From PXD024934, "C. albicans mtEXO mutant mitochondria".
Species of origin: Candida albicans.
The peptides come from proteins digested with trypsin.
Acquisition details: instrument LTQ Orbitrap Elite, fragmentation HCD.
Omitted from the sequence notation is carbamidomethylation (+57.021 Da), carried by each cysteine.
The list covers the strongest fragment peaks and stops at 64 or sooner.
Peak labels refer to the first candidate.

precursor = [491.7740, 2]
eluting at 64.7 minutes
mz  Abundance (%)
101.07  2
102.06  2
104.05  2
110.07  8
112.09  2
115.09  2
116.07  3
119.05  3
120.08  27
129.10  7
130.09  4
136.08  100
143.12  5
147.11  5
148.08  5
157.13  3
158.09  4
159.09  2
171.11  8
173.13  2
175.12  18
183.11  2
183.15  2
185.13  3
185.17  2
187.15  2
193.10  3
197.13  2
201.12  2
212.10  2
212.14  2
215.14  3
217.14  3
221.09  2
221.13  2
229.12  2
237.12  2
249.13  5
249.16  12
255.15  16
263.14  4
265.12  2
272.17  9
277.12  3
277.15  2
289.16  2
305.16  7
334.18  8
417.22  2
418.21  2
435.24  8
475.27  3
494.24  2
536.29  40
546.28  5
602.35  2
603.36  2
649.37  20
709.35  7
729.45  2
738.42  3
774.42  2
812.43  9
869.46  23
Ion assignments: 175.12 (y1); 272.17 (y2); 435.24 (y3); 536.29 (y4); 649.37 (y5); 812.43 (y6); 869.46 (y7); 171.11 (b2); 334.18 (b3); 158.09 (y1-NH3); 255.15 (y2-NH3); 418.21 (y3-NH3); 143.12 (a2); 187.15 (internal IT-CO); 193.10 (internal GY-CO); 197.13 (internal IT-H2O); 215.14 (internal IT); 221.09 (internal GY); 237.12 (internal TY-CO); 265.12 (internal TY); 112.09 (Imm-R-NH3); 136.08 (Imm-Y)
Proposed peptides: {"LGYITYPR": 0.99}
Chemical formula: C47H71N11O12
Backbone bonds with an ion: 7 of 7
Precursor neutral mass: 981.533 Da
Stretches of unproven order: none